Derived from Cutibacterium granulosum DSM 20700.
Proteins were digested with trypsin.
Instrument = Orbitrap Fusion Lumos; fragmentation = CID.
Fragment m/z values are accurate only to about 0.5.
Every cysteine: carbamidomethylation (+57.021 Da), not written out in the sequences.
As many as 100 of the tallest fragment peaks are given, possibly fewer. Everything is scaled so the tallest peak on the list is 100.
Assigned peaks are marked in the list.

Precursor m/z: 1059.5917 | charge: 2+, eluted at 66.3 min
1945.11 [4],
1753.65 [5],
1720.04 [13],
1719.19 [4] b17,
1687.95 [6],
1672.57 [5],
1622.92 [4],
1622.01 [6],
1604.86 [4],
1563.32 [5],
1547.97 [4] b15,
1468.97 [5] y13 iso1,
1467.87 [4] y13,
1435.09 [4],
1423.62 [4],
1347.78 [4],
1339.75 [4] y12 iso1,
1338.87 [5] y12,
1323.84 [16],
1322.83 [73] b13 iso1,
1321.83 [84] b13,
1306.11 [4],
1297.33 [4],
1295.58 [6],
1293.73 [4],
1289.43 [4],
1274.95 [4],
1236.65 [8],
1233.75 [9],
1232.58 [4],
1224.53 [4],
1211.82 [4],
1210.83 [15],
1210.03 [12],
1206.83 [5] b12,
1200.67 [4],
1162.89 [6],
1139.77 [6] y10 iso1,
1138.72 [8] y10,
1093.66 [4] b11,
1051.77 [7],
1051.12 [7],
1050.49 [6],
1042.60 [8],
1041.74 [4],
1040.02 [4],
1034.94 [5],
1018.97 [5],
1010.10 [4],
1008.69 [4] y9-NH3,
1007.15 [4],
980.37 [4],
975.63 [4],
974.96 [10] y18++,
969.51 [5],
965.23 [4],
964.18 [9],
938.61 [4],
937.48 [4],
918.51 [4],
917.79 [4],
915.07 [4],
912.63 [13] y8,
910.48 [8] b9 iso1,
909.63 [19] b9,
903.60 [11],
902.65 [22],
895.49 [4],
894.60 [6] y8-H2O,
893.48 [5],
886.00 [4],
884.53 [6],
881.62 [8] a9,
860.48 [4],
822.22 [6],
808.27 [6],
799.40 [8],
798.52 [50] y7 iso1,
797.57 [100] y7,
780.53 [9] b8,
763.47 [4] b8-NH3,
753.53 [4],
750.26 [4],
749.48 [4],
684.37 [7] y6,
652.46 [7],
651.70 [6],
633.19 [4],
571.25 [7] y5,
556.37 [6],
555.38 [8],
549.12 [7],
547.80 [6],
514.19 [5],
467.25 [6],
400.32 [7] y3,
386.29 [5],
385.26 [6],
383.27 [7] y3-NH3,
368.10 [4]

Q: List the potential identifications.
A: IGPGLGREEALLDLLGNPQR - high, 99%

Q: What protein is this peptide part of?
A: Dihydrofolate synthase/folylpolyglutamate synthase (L860_02130, A0A9X5R252), residues 19 to 38 (shared; other genes: 1).

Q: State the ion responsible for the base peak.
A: The peak at m/z 797.57 is assigned to y7, which represents the last 7 residues (LLGNPQR), charge 1+.

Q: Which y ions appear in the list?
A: y3, y5, y6, y7, y8, y10, y12, y13 and y18.

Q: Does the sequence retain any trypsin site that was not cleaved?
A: Yes; the enzyme missed 1, after R7.